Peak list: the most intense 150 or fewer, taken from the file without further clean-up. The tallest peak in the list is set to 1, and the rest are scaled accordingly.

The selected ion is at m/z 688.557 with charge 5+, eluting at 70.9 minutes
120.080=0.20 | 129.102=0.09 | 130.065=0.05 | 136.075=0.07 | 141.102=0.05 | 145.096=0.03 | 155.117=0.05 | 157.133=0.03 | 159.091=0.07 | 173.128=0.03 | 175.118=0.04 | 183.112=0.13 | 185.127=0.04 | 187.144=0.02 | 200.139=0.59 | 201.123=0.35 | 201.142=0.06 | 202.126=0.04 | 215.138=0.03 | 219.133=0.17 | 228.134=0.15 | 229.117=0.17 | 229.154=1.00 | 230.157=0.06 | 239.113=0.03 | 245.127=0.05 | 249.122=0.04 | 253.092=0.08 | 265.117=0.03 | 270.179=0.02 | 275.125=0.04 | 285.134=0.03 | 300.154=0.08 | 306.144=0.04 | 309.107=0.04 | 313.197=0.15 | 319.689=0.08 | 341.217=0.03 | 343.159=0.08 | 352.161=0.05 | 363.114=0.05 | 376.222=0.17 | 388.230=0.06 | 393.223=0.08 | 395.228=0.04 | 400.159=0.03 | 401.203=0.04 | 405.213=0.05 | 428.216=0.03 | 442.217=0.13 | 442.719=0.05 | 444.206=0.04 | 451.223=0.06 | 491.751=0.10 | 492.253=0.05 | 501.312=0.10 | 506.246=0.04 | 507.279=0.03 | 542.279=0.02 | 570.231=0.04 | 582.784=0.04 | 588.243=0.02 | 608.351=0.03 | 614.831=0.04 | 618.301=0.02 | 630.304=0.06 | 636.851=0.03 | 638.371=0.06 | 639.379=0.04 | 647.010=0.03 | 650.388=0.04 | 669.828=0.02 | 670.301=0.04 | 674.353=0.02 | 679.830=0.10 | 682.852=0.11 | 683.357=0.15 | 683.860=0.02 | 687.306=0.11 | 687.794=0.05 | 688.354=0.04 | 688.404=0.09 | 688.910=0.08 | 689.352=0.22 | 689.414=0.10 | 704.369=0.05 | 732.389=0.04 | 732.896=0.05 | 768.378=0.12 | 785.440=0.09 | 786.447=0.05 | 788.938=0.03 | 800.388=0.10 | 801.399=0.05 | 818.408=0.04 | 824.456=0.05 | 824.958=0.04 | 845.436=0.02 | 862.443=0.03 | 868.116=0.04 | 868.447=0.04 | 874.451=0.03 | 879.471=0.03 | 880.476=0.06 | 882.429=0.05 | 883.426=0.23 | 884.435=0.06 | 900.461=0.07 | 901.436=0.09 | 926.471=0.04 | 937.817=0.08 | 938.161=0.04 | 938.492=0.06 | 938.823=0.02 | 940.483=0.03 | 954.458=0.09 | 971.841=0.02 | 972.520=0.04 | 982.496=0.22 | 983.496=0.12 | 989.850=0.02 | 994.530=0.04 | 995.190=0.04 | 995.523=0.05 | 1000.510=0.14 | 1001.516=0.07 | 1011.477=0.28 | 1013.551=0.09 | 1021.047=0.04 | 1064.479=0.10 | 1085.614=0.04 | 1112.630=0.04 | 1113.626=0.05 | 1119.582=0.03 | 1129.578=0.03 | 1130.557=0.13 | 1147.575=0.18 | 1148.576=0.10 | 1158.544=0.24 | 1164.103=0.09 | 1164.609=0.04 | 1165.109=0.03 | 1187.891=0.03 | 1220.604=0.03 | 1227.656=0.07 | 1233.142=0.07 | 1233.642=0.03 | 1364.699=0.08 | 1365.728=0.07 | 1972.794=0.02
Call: NIDLATPLHHTWTYQALVHDVLDFHLNRV
Reliability: confident
Formula: C158H236N44O43
Calculated monoisotopic mass: 3437.7633 Da
Share of listed intensity explained: 29%
Cleavages seen: 19 of 28
Taxon: Homo sapiens
Peak assignments:
imm. F: 120.08
imm. Y: 136.08
imm. W: 159.09
a2: 200.14
a2 M+1: 201.14
b2: 228.13
internal-DLA: 300.15
y5++: 319.69
b3: 343.16
internal-VHD: 352.16
y3: 388.23
y6++: 393.22
internal-DFH: 400.16
internal-DLAT: 401.20
b11+++: 405.21
y4: 501.31
y8++: 507.28
y5: 638.37
y5 M+1: 639.38
y16+++: 647.01
y11++: 682.85
y11++ M+1: 683.36
y11++ M+2: 683.86
y12++: 732.39
y12++ M+1: 732.90
y6: 785.44
y6 M+1: 786.45
y13++: 788.94
y14++: 824.46
y14++ M+1: 824.96
y15-H2O++: 879.47
y7: 900.46
y23+++: 937.82
y25+++: 995.19
y25+++ M+1: 995.52
y8: 1013.55
y9: 1112.63
y9 M+1: 1113.63
y19++: 1164.10
y19++ M+1: 1164.61
y19++ M+2: 1165.11
y10: 1227.66
y11: 1364.70

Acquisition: Sample species: Homo sapiens. Dissociation method: HCD.